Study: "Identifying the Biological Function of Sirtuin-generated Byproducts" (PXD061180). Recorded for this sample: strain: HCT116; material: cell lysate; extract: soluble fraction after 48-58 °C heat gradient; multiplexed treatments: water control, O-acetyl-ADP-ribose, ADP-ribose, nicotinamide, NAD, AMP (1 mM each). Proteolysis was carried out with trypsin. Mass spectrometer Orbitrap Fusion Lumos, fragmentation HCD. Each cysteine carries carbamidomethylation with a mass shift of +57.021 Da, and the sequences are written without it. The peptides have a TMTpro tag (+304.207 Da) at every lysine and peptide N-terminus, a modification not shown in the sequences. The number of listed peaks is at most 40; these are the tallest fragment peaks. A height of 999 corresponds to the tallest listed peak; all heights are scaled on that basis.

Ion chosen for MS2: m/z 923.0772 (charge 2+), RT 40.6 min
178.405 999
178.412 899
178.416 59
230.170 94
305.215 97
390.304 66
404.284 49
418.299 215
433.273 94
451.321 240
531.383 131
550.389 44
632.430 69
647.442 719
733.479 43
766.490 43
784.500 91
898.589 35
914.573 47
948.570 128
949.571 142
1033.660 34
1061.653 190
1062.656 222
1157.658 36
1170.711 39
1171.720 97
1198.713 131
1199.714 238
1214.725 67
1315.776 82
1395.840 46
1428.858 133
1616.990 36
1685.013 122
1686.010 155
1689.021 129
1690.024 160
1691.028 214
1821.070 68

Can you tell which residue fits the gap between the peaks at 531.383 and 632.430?
Observed 101.047, residue mass 101.048, matched to threonine (T).

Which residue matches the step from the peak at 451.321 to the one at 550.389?
A gap of 99.068 fits valine (V), residue mass 99.068.

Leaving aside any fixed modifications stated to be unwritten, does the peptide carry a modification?
No, nothing to report.

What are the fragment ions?
* 451.321 = y1 +K
* 550.389 = y2 +V
* 647.442 = y3 +P
* 784.500 = y4 +H
* 418.299 = b1 +I
* 531.383 = b2 +I
* 632.430 = b3 +T
* 733.479 = b4 +T
* 948.570 = b6 +TN
* 1061.653 = b7 +L
* 1198.713 = b8 +H
* 766.490 = y4-H2O
* 390.304 = a1
* 1033.660 = a7
* 1170.711 = a8
* 305.215 = tag ion
* 949.571 = b6+i
* 1062.656 = b7+i

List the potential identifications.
{"IITTTNLHPVK": "99%"}

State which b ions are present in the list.
b1, b2, b3, b4, b6, b7 and b8.

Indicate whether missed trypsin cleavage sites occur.
Missed cleavages: none.

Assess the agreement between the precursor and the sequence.
The m/z should be 923.0763 in theory, so the error is +1.0 ppm.